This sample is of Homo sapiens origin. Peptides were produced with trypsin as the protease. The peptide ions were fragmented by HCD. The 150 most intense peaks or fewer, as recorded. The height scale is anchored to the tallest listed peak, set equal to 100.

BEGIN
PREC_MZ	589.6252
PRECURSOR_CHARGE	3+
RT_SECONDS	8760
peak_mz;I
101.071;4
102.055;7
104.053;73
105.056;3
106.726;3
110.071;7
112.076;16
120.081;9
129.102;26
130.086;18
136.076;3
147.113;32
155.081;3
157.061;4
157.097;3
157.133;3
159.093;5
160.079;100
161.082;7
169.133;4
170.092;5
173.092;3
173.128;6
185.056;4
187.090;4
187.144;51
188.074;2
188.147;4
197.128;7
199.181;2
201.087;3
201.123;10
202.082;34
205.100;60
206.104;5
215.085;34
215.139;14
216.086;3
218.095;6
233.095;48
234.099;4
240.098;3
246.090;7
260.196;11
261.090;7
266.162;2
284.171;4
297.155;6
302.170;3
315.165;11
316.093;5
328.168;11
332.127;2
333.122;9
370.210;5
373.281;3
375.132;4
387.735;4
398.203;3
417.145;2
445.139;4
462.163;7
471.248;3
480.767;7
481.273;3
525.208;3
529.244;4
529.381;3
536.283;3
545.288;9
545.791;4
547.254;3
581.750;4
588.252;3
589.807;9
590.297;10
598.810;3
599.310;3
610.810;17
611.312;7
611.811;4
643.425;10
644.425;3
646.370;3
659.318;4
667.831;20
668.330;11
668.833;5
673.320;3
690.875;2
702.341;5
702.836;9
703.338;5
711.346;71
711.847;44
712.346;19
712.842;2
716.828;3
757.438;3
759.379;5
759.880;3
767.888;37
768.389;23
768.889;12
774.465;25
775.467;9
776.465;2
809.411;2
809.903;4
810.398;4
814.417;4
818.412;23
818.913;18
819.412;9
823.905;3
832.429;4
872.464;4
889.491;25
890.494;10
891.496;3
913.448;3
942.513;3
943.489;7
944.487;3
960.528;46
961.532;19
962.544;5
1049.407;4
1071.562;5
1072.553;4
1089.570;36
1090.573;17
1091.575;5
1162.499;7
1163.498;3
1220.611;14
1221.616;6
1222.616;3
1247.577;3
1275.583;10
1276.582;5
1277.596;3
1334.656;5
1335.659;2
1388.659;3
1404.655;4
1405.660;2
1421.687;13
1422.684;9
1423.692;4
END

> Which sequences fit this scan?
MTISNMEADMNRLLK [secure]

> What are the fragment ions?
{"104.053": "imm(M)", "711.346": "y12(2+)", "205.100": "a2", "187.144": "y3(2+)", "233.095": "b2", "960.528": "y8", "711.847": "y12(2+) isotope", "767.888": "y13(2+)", "1089.570": "y9", "202.082": "int SN", "215.085": "b2-H2O", "147.113": "y1", "129.102": "y1-H2O", "774.465": "y6", "889.491": "y7", "768.389": "y13(2+) isotope", "818.412": "y14(2+)", "667.831": "y11(2+)", "961.532": "y8 isotope", "712.346": "y12(2+) 2nd isotope", "130.086": "y1-NH3", "818.913": "y14(2+) isotope", "1090.573": "y9 isotope", "610.810": "y10(2+)", "215.139": "int TI", "1220.611": "y10", "1421.687": "y12", "768.889": "y13(2+) 2nd isotope", "260.196": "y2", "315.165": "int ISN", "328.168": "b3-H2O", "668.330": "y11(2+) isotope", "643.425": "y5", "201.123": "int IS", "890.494": "y7 isotope", "702.836": "y12-NH3(2+)", "333.122": "int SNM", "545.288": "y9(2+)", "819.412": "y14(2+) 2nd isotope", "775.467": "y6 isotope", "1422.684": "y12 isotope", "261.090": "int ME", "197.128": "int TI-H2O", "611.312": "y10(2+) isotope", "480.767": "y8(2+)", "246.090": "int NM", "102.055": "imm(E)", "462.163": "int SNME", "173.128": "int IS-CO", "1221.616": "y10 isotope", "218.095": "int NM-CO", "297.155": "int ISN-H2O", "1334.656": "y11", "206.104": "a2 isotope", "703.338": "y12-NH3(2+) isotope", "1091.575": "y9 2nd isotope", "759.379": "y13-NH3(2+)", "668.833": "y11(2+) 2nd isotope", "702.341": "y12-H2O(2+)", "962.544": "y8 2nd isotope", "1071.562": "y9-H2O", "1072.553": "y9-NH3", "375.132": "int NME", "1423.692": "y12 2nd isotope", "611.811": "y10(2+) 2nd isotope", "810.398": "y14-NH3(2+) isotope", "872.464": "y7-NH3", "529.244": "b5-H2O", "387.735": "y6(2+)", "1404.655": "y12-NH3", "234.099": "b2 isotope", "659.318": "y11-NH3(2+)", "809.903": "y14-NH3(2+)", "545.791": "y9(2+) isotope", "547.254": "b5", "536.283": "y9-H2O(2+)", "942.513": "y8-H2O", "529.381": "y4", "481.273": "y8(2+) isotope", "201.087": "int EA", "302.170": "int TIS", "759.880": "y13-NH3(2+) isotope", "1222.616": "y10 2nd isotope", "891.496": "y7 2nd isotope", "373.281": "y3", "216.086": "b2-H2O isotope", "757.438": "y6-NH3", "173.092": "int EA-CO", "105.056": "imm(M) isotope", "644.425": "y5 isotope", "809.411": "y14-H2O(2+)", "776.465": "y6 2nd isotope", "332.127": "int MEA", "712.842": "y12(2+) 3rd isotope", "1405.660": "y12-NH3 isotope", "1335.659": "y11 isotope"}

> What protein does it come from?
Kinesin-like protein KIF21A (KIF21A, Q7Z4S6), residues 938 to 952.